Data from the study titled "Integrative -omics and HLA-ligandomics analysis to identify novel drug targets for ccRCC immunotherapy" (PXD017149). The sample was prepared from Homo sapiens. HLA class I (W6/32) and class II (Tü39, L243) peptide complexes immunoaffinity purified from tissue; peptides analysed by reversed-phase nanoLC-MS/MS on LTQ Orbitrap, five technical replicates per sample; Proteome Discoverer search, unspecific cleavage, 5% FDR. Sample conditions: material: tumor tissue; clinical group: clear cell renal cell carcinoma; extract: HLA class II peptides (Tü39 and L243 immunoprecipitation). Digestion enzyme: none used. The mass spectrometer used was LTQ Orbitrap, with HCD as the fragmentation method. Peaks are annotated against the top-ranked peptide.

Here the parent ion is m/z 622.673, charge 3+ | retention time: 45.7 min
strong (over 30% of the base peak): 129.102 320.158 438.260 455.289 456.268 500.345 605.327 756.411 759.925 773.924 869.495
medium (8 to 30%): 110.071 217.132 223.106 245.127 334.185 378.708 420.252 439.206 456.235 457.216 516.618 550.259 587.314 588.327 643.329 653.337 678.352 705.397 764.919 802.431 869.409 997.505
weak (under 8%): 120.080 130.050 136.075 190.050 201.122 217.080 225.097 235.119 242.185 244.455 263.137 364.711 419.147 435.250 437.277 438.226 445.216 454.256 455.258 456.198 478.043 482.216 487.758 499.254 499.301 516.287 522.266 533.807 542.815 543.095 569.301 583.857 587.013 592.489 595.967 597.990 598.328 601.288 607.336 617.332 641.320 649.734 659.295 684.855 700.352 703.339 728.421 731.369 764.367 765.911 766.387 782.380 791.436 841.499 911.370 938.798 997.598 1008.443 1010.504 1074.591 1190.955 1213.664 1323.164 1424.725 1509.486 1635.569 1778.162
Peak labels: y2 223.11, y3 320.16, y4 457.22, y6 653.34, y7 782.38, y8 869.41, y9 997.51, y9^2 499.25, b2 225.10, b5 643.33, b6 756.41, b6^2 378.71, b7 869.50, b7^2 435.25, b8 997.60, b8^2 499.30, b9^2 542.82, b10 1213.66, b10^2 607.34, b12^2 705.40, b13^2 773.92, y4-H2O 439.21, y7-H2O 764.37, b9-H2O^2 533.81, b10-H2O^2 598.33, b13-H2O^2 764.92, a6 728.42, a7 841.50, internal-PVH 334.19, Imm-H 110.07, Imm-F 120.08, Imm-Y 136.08
Proposed peptide: SHRYVILKSEPVHPFG, 0.99
PTMs: none; Elemental formula: C87H132N24O22; Calculated mass: 1864.9948 Da; Intensity explained: 41%; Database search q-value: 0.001; Source protein: Prolow-density lipoprotein receptor-related protein 1 (LRP1, Q07954); Protein's organism: Homo sapiens; Neutral mass: 1864.997 Da; Stretches of unproven order: S1-H2, R3-V5, P11-V12, F15-G16